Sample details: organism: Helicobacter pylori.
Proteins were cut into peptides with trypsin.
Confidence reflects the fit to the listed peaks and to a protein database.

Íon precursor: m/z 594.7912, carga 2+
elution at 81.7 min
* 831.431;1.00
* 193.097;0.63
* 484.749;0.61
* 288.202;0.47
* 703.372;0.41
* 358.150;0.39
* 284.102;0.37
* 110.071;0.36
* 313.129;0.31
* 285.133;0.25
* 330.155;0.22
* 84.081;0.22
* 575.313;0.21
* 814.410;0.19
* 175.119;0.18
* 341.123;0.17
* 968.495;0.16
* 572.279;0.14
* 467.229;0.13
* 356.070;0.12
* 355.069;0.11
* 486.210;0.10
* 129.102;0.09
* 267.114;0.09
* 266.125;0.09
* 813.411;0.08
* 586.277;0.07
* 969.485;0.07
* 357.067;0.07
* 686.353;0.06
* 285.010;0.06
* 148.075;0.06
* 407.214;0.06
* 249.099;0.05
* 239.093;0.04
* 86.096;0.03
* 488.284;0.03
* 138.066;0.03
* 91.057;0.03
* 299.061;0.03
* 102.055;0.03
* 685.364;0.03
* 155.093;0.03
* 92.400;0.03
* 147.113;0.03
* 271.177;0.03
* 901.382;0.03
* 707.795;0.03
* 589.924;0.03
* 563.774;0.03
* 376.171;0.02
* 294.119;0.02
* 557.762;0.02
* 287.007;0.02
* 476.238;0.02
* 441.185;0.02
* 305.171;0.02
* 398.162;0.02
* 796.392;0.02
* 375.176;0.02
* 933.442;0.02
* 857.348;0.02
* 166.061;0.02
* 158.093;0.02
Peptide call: [+57.0215]-YHQQSAEIR - fair, 80%; alternatively another sequence or form - speculative, 20%
Measured neutral mass: 1187.568 Da
Fragment annotation:
  86.096 immonium L/I
  102.055 immonium E
  110.071 immonium H
  158.093 y1-NH3
  175.119 y1
  193.097 a1
  266.125 HQ internal
  271.177 y2-NH3
  288.202 y2
  330.155 a2
  358.150 b2
  407.214 y7-H2O 2+
  476.238 y8-NH3 2+
  484.749 y8 2+
  486.210 b3
  488.284 y4
  575.313 y5
  586.277 prec-NH3 2+
  685.364 y6-H2O
  686.353 y6-NH3
  703.372 y6
  813.411 y7-H2O
  814.410 y7-NH3
  831.431 y7
  901.382 b7
  968.495 y8